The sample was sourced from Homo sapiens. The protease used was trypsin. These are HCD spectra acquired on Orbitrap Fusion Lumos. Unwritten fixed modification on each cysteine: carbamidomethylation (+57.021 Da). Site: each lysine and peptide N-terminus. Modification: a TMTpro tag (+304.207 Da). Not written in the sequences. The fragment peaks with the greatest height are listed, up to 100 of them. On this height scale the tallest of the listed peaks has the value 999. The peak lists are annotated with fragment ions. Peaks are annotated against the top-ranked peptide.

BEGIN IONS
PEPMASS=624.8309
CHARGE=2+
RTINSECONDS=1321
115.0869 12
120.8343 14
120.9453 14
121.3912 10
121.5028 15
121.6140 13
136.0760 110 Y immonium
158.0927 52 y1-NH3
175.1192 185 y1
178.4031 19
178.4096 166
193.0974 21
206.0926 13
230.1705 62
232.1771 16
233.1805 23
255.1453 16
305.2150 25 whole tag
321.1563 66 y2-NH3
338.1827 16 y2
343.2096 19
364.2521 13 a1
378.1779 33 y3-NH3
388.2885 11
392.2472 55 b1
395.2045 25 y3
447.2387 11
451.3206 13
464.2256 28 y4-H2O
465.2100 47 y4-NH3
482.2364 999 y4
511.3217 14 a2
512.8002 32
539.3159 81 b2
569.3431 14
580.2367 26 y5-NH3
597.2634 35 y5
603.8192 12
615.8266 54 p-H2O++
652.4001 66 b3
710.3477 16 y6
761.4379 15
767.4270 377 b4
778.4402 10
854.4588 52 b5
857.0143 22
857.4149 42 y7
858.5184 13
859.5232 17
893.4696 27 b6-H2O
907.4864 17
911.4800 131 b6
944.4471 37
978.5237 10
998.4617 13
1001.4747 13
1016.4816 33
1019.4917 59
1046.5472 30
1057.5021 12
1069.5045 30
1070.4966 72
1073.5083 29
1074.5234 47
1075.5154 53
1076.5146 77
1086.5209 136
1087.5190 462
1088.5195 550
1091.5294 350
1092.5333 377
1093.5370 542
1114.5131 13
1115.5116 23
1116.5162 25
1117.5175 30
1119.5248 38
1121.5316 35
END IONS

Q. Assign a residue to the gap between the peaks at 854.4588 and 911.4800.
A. The gap amounts to 57.0212; the matching residue is glycine (G) at residue mass 57.0215.

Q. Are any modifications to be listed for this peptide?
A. None to report.

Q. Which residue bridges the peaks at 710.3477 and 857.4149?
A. gap=147.0672; residue=phenylalanine (F); residue mass=147.0684

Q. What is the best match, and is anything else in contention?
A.
1) SFLDSGYR [very high]

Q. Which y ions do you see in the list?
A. y1, y2, y3, y4, y5, y6 and y7.

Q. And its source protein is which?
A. Vinculin (VCL, P18206), residues 816 to 823.